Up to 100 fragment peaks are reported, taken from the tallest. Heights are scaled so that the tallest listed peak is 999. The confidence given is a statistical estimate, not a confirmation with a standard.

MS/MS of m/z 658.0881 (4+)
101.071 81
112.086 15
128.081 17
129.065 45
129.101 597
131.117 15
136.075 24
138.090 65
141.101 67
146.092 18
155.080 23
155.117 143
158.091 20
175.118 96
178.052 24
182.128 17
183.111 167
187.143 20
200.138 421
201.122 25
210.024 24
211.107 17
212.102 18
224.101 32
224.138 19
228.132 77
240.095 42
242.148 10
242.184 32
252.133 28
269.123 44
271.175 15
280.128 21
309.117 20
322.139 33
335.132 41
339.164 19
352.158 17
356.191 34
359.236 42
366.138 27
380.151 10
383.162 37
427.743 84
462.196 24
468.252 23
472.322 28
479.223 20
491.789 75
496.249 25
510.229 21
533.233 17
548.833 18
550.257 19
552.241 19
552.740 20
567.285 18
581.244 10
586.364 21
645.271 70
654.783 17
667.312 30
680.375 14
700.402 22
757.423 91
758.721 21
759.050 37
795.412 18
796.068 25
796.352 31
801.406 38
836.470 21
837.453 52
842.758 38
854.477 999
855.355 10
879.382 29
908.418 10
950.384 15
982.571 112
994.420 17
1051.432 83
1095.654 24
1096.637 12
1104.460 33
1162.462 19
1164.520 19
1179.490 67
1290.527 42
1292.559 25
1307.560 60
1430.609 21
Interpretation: NLQQGDRVEN[Ammonia-loss]GPGADIKPGNNLALR
Certainty: uncertain, 60%
Not ruled out: n/a
Observed mass: 2628.323 Da
Ion assignments:
  175.12 y1
  359.24 y3
  472.32 y4
  586.36 y5
  700.40 y6
  757.42 y7
  854.48 y8
  427.74 y8++
  982.57 y9
  491.79 y9++
  1095.65 y10
  795.41 y16++
  758.72 y22+++
  801.41 y23+++
  228.13 b2
  356.19 b3
  158.09 y1-NH3
  271.18 y2-NH3
  837.45 y8-NH3
  211.11 b2-NH3
  339.16 b3-NH3
  200.14 a2
  129.07 GA internal
  155.08 GP internal
  212.10 GPG internal
  242.15 LQ internal
  242.18 IK internal
  269.12 PGN internal
  309.12 N[Ammonia-loss]GPG internal
  383.16 PGNN internal
  496.25 PGNNL internal
  567.29 PGNNLA internal
  101.07 Q immonium
  112.09 R-NH3 immonium
  759.05 y22+++ iso1

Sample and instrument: Source species: Streptomyces coelicolor A3(2). Experimental condition: strain: A3(2); material: 70S ribosome fraction; genotype: wblC deletion mutant; treatment: tetracycline; dose: 0.25 µg/ml; time: 2 h. Enzyme: trypsin. Fragmentation by HCD; spectra measured on Q Exactive.